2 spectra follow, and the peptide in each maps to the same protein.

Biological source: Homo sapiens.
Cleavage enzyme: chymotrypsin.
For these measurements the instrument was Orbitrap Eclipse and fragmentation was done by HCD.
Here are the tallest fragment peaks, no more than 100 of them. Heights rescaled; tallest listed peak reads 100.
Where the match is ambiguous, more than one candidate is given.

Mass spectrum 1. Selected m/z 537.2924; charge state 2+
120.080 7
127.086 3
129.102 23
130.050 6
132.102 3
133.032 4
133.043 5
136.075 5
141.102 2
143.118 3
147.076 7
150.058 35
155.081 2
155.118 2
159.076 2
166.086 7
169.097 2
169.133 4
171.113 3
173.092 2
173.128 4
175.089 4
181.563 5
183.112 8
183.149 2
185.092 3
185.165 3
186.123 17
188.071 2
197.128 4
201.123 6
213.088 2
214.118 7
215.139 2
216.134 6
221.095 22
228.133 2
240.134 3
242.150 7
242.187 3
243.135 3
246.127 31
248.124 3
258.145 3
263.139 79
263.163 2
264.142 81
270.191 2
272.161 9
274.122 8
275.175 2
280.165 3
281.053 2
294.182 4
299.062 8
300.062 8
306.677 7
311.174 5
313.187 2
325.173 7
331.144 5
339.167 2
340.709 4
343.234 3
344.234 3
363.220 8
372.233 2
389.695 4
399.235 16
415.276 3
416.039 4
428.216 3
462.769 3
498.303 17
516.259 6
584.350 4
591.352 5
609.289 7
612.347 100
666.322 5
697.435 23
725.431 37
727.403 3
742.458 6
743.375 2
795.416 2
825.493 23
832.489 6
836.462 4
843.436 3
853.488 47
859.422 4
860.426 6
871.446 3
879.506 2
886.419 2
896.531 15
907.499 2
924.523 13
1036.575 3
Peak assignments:
ion	m/z
y1	150.06
y2	221.10
b2	270.19
b5++	306.68
internal LQA	313.19
y3-H2O	331.14
b6++	363.22
b3	399.24
b8++	462.77
b4	498.30
a5	584.35
b5	612.35
a6	697.44
b6	725.43
a7	825.49
b7-NH3	836.46
b7	853.49
a8	896.53
b8-NH3	907.50
b8	924.52
Sequence: RLEVNLQAM
Probability: 0.99

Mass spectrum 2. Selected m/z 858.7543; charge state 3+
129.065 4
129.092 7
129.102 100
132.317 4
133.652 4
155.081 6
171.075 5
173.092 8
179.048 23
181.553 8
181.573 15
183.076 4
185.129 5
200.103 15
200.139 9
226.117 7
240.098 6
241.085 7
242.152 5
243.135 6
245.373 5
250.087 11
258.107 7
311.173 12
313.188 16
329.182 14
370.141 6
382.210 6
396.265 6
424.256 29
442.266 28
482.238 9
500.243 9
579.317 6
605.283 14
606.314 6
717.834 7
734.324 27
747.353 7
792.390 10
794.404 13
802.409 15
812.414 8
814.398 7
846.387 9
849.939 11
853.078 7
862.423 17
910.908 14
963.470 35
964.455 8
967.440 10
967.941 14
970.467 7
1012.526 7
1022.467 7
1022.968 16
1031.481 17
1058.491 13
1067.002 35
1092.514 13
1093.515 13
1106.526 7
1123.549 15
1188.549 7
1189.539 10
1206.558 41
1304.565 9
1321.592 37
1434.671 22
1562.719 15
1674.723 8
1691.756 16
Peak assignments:
ion	m/z
a2	173.09
y1	179.05
b2-H2O	183.08
internal IA	185.13
internal AQ	200.10
internal AK	200.14
internal EQ-H2O	240.10
internal QL	242.15
internal LE	243.14
y2	250.09
internal EQ	258.11
b3-H2O	311.17
internal IAQ	313.19
b3	329.18
b4-H2O	424.26
b4	442.27
y8++	482.24
y5	605.28
y12++	717.83
y6	734.32
y14++	846.39
p-NH3+++	853.08
y7	862.42
y15++	910.91
y8	963.47
y16++	967.44
y16++ isotope	967.94
b9	1012.53
y17-H2O++	1022.47
y17-NH3++	1022.97
y17++	1031.48
y18-NH3++	1058.49
y18++	1067.00
y9	1092.51
y9 isotope	1093.52
y19++	1123.55
y10-H2O	1188.55
y10-NH3	1189.54
y10	1206.56
y11-NH3	1304.57
y11	1321.59
y12	1434.67
y13	1562.72
y14-NH3	1674.72
y14	1691.76
Sequence: EAKIAQLEEQLDNETKERQAAC(cam)
Probability: 0.99

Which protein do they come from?
Myosin-9 (MYH9, P35579).